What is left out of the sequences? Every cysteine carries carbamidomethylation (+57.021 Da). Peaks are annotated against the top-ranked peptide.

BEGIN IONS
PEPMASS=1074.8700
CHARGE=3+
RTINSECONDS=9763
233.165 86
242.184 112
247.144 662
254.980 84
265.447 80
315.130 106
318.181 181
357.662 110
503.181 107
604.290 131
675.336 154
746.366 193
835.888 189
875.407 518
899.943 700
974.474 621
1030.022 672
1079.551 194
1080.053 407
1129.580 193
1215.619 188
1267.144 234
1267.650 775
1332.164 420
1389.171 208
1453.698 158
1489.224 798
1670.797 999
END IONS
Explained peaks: internal-LK (242.18) | b2 (247.14) | internal-AEN (315.13) | b3 (318.18) | y5 (604.29) | y6 (675.34) | y7 (746.37) | y15 2+ (835.89) | y8 (875.41) | y16 2+ (899.94) | y9 (974.47) | y18 2+ (1030.02) | y19 2+ (1079.55) | y19 2+ 13C (1080.05) | y11 (1215.62) | y22 2+ (1267.14) | y15 (1670.80)
Putative peptide: FVAENEFEVVFLKPNEDQLVEAAEQAEK (prob. 90%)
Modified residues: none
Formula: C145H220N34O49
Intensity explained: 67%
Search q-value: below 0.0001
Organism: Caenorhabditis elegans
Order not shown by the fragments: F1-V2, E4-E6, F7-V9, F11-L12, P14-D17, Q18-L19, E24-K28

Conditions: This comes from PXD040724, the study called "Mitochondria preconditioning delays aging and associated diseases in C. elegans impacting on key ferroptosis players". Derived from Caenorhabditis elegans. The study asks whether mild iron depletion, through frataxin silencing or the iron chelator bipyridine, protects C. elegans against hypoxia-, age- and proteotoxicity-induced neuromuscular decline, possibly by counteracting ferroptosis. Proteomics of worm lysates was used to examine the mechanism. About 4000 worms per sample lysed with a TissueLyser II, in-solution tryptic digestion, micro-SPE clean-up, LC-MS/MS on a Q Exactive. Conditions of this sample: material: whole worms; extract: tryptic digest of worm lysate. The digest was prepared with trypsin. Instrument for these spectra: Q Exactive.